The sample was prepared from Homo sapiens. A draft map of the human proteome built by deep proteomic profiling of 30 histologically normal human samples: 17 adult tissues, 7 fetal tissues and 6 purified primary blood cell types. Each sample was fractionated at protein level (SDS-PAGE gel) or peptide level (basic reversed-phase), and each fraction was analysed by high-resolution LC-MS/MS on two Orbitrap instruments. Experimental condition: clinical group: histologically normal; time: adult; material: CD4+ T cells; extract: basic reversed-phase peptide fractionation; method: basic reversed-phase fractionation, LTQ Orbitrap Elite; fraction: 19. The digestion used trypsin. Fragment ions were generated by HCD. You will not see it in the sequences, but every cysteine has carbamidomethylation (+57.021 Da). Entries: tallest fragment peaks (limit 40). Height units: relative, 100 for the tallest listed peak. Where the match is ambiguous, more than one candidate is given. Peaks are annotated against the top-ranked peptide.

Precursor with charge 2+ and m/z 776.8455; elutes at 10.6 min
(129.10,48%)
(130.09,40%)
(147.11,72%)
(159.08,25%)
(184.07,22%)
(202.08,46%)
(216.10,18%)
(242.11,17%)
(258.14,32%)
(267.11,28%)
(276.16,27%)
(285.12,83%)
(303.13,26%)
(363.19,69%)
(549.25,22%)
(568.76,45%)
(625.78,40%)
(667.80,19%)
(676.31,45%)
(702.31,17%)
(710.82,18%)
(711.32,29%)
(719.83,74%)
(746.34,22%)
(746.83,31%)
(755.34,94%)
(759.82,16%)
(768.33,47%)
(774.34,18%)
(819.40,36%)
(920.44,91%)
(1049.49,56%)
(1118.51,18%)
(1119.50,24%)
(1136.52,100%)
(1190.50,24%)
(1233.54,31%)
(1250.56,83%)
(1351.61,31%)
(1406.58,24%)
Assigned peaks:
147.11  y1+
276.16  y2+
363.19  y3+
549.25  y5+
819.40  y7+
920.44  y8+
1049.49  y9+
1136.52  y10+
568.76  y10++
1250.56  y11+
625.78  y11++
1351.61  y12+
676.31  y12++
719.83  y13++
202.08  b2+
303.13  b3+
1190.50  b11+
1406.58  b13+
129.10  y1-H2O+
130.09  y1-NH3+
258.14  y2-H2O+
1118.51  y10-H2O+
1119.50  y10-NH3+
1233.54  y11-NH3+
667.80  y12-NH3++
710.82  y13-H2O++
711.32  y13-NH3++
184.07  b2-H2O+
285.12  b3-H2O+
768.33  prec-NH3++
216.10  int(TN)
Suggested sequence: (+43.01)-ASTNSETNRGESEK
Reliability: 0.99
PTMs: carbamylation on the N-terminus; Theoretical neutral mass: 1551.6761 Da; Precursor error: +0.2 ppm; Matched intensity: 83%; Bonds covered: 11 of 13; Organism: Homo sapiens; Precursor neutral mass: 1551.676 Da; Order taken from the database: N8-R9, G10-E11